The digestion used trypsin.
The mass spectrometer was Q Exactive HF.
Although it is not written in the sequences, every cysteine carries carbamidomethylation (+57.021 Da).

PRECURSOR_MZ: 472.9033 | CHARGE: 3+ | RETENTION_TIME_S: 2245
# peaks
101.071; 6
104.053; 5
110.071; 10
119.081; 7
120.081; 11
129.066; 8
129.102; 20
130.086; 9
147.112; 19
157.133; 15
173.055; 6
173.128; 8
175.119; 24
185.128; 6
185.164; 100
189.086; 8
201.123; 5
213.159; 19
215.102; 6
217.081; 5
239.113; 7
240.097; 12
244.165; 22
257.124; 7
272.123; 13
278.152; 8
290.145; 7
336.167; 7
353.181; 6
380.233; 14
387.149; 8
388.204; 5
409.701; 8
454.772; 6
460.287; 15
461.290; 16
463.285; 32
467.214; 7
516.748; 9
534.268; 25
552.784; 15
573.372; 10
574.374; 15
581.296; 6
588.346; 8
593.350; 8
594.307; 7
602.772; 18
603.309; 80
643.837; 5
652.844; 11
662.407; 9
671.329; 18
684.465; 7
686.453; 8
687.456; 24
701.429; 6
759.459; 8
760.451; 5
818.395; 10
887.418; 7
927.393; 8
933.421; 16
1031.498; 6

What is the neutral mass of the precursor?
1415.688 Da, where the mass equals 3 times (m/z − 1.00728).

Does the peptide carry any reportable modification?
Modifications to report: none.

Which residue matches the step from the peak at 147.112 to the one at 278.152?
The observed gap, 131.040, agrees with the residue mass of methionine (M), 131.040.

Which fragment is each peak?
  147.112 y1 +K
  278.152 y2 +M
  534.268 y5 +GAQ
  671.329 y6 +H
  336.167 y6^2
  818.395 y7 +F
  409.701 y7^2
  933.421 y8 +D
  467.214 y8^2
  516.748 y9^2 +V
  602.772 y11^2 +GD
  213.159 b2 +LV
  129.102 y1-H2O
  130.086 y1-NH3
  581.296 b6-H2O
  185.164 a2
  257.124 int. GAQ
  272.123 int. VGD
  387.149 int. GDVD
  101.071 Imm-Q
  104.053 Imm-M
  110.071 Imm-H
  120.081 Imm-F

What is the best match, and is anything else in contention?
1. LVGDVDFHGAQMK, 99%